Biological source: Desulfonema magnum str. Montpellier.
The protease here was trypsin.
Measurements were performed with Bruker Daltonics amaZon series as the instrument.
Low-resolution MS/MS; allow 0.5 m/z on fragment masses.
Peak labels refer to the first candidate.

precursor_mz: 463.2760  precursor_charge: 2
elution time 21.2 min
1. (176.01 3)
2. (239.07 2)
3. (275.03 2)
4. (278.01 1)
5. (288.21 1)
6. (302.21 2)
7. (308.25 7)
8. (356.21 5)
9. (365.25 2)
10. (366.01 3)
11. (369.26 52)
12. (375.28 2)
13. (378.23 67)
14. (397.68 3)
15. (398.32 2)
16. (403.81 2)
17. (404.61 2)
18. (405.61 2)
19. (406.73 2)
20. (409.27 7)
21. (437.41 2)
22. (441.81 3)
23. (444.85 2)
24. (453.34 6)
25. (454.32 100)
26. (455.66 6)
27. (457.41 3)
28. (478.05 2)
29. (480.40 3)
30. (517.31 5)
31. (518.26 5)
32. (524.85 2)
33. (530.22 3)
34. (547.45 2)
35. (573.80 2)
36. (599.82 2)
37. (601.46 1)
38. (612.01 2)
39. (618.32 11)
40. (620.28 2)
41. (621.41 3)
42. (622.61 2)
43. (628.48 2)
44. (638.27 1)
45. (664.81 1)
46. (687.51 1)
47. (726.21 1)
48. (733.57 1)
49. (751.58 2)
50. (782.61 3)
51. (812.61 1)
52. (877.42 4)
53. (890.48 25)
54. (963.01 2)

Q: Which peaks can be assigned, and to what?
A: [(454.32, "parent-H2O^2"), (378.23, "y7^2"), (369.26, "y7-H2O^2"), (618.32, "y6"), (409.27, "b4"), (308.25, "b3"), (517.31, "y5"), (480.40, "b5"), (751.58, "b8")]

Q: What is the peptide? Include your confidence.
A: LGHTAASIR [confident]

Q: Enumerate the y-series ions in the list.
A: y5, y6 and y7.

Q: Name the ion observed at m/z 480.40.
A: Peak m/z 480.40 -> b5: the first 5 residues (LGHTA), charge 1+.

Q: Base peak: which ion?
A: It is parent-H2O^2 at m/z 454.32: the whole peptide after loss of water.